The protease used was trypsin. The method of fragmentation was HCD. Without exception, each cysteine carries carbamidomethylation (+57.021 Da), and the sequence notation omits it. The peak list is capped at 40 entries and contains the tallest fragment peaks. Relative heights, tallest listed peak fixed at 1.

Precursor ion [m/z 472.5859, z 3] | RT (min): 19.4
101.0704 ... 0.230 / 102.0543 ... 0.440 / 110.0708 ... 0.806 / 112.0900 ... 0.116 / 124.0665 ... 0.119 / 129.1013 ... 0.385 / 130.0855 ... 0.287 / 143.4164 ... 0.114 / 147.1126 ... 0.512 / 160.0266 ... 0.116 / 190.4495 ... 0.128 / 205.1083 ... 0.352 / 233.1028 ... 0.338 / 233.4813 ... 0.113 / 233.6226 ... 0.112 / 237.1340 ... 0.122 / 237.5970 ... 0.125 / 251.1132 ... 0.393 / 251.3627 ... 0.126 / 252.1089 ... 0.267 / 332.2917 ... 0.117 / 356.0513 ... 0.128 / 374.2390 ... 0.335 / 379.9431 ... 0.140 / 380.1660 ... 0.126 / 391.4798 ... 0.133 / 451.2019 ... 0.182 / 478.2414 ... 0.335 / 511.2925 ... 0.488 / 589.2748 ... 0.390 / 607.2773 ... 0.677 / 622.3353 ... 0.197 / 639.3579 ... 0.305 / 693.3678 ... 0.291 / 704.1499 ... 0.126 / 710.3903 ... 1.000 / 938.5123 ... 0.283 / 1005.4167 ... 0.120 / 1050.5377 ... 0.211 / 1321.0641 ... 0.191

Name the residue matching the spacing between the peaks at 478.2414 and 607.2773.
The step is 129.0359; glutamate (E) has residue mass 129.0426 and matches it.

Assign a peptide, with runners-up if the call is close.
(+42.01)-AHVQEVAQHNLK (0.99)

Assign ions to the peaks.
147.1126: y1
374.2390: y3
511.2925: y4
639.3579: y5
710.3903: y6
938.5123: y8
251.1132: b2
478.2414: b4
607.2773: b5
129.1013: y1-H2O
130.0855: y1-NH3
622.3353: y5-NH3
693.3678: y6-NH3
233.1028: b2-H2O
589.2748: b5-H2O
237.1340: int(HV)
252.1089: int(HN)
380.1660: int(QHN)
451.2019: int(AQHN)
101.0704: imm. Q
102.0543: imm. E
110.0708: imm. H

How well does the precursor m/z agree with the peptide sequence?
The error is +2.9 ppm, given a calculated m/z of 472.5845.

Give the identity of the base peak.
Ion: y6. m/z: 710.3903. Corresponds to the last 6 residues (AQHNLK), charge 1+.

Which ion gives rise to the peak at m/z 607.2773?
m/z 607.2773 is due to b5, that is, the first 5 residues (AHVQE), charge 1+.

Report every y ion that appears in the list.
y1, y3, y4, y5, y6 and y8.